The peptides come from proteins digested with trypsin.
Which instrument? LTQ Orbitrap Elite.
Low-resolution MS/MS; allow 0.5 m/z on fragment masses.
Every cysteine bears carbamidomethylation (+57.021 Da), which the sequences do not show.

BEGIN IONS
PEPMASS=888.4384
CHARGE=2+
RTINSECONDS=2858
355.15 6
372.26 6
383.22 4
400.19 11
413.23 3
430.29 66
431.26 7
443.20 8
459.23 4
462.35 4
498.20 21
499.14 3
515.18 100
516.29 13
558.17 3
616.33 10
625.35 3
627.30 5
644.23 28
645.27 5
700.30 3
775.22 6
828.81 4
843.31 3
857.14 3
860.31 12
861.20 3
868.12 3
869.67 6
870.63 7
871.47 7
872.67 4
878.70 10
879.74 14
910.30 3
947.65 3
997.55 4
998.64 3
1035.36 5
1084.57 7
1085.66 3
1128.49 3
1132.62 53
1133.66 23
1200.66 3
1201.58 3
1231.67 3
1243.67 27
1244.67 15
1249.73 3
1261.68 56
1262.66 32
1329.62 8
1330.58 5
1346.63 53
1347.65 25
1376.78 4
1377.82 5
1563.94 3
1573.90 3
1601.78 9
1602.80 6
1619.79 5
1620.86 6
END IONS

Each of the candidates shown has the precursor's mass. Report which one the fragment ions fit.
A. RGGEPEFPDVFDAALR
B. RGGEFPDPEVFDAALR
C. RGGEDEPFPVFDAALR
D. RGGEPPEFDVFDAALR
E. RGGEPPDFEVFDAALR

(C)
Matched b and y ions per candidate: 10 for A, 11 for B, 14 for C, 10 for D and 9 for E.

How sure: 0.99
Peak assignments: 430.29 -> y4; 1132.62 -> y10; 1261.68 -> y11; 1376.78 -> y12; 1619.79 -> y15; 400.19 -> b4; 515.18 -> b5; 644.23 -> b6; 1084.57 -> b10; 1231.67 -> b11; 1346.63 -> b12; 1601.78 -> b15; 413.23 -> y4-NH3; 1243.67 -> y11-H2O; 383.22 -> b4-NH3; 498.20 -> b5-NH3; 627.30 -> b6-NH3; 1329.62 -> b12-NH3; 372.26 -> a4; 860.31 -> a8; 616.33 -> a6 or b11²⁺; 879.74 -> precursor-H2O²⁺; 431.26 -> y4 iso1; 499.14 -> b5-NH3 iso1; 516.29 -> b5 iso1; 645.27 -> b6 iso1; 1085.66 -> b10 iso1; 1133.66 -> y10 iso1; 1262.66 -> y11 iso1; 1330.58 -> b12-NH3 iso1; 1347.65 -> b12 iso1; 1620.86 -> y15 iso1